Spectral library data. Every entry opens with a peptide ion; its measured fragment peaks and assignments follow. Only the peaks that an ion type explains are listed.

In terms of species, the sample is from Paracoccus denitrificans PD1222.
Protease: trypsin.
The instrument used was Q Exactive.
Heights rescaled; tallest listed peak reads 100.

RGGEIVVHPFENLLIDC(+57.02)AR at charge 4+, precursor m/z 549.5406
Peak: 158.09 / 2.25 y1-NH3
Peak: 175.12 / 15.48 y1
Peak: 199.18 / 8.26 internal-LL-CO
Peak: 215.14 / 1.49 internal-EI-CO
Peak: 217.13 / 6.14 internal-PF-CO
Peak: 227.18 / 2.09 internal-LL
Peak: 228.13 / 1.97 internal-NL
Peak: 243.13 / 2.15 internal-EI
Peak: 245.13 / 7.58 internal-PF
Peak: 246.16 / 4.60 y2
Peak: 317.65 / 1.72 y5^2
Peak: 374.17 / 6.49 internal-PFE
Peak: 389.16 / 4.73 y3-NH3
Peak: 400.20 / 1.93 b4
Peak: 406.19 / 33.79 y3
Peak: 424.74 / 11.24 b8^2
Peak: 473.27 / 1.98 b9^2
Peak: 488.21 / 18.23 internal-PFEN
Peak: 504.19 / 2.91 y4-NH3
Peak: 513.28 / 2.94 b5
Peak: 521.21 / 65.67 y4
Peak: 546.80 / 6.92 b10^2
Peak: 601.30 / 10.49 internal-PFENL
Peak: 611.32 / 22.05 b11^2
Peak: 634.30 / 100.00 y5
Peak: 668.34 / 74.90 b12^2
Peak: 724.89 / 27.25 b13^2
Peak: 747.38 / 23.12 y6
Peak: 820.48 / 5.27 a8
Peak: 848.47 / 47.73 b8
Posterior probability: 99%